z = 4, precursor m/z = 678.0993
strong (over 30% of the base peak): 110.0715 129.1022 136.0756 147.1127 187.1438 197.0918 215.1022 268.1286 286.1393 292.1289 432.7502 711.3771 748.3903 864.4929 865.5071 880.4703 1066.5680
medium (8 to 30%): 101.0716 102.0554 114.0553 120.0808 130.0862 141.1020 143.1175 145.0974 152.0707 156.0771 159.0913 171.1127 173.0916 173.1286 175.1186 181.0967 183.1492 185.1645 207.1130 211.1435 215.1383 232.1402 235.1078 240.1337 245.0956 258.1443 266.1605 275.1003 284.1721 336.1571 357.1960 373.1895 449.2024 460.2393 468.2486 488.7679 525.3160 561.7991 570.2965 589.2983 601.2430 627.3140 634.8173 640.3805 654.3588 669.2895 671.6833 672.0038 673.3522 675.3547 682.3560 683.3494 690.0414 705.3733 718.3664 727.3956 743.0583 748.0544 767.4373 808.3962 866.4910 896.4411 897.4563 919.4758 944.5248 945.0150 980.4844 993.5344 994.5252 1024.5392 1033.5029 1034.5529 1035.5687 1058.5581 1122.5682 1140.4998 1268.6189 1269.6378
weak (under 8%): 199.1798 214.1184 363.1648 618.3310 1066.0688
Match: [Acetyl]-MATAYQPMKPGKAGLEEPLEQIHK 90%
Mods: acetylation on the N-terminus | Monoisotopic mass: 2708.3666 Da | Explained intensity: 30% | Bonds covered: 11 of 23 | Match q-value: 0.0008 | Residues the ladder does not order: M1-A2, T3-K12, A13-G14, Q21-I22
Peak annotations: 136.0756 [Imm-Y]; 864.4929 [y(7)+]; 432.7502 [y(7)++]; 129.1022 [y(1)-H2O+]; 110.0715 [Imm-H]; 147.1127 [y(1)+]; 284.1721 [y(2)+]; 654.3588 [y(5)+]; 101.0716 [Imm-Q]; 993.5344 [y(8)+]; 767.4373 [y(6)+]; 102.0554 [Imm-E]; 1122.5682 [y(9)+]; 130.0862 [y(1)-NH3+]; 266.1605 [y(2)-H2O+]; 673.3522 [y(12)-H2O++]; 245.0956 [b(2)+]; 468.2486 [int(PLEQ)]; 525.3160 [y(4)+]; 682.3560 [y(12)++]; 336.1571 [int(TAY)]; 357.1960 [int(PMK)]; 561.7991 [y(9)++]; 488.7679 [y(8)-NH3++]; 363.1648 [int(AYQ)]; 618.3310 [y(10)++]

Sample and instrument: The sample was prepared from Arabidopsis thaliana. Recorded for this sample: material: seedling; treatment: dexamethasone (DEX); dose: 10 uM; time: 6 h; medium: Murashige and Skoog medium; extract: ubiquitin remnant (K-ε-GG) peptide immunoprecipitation. The proteins underwent trypsin digestion. Acquired on Q Exactive Plus with HCD.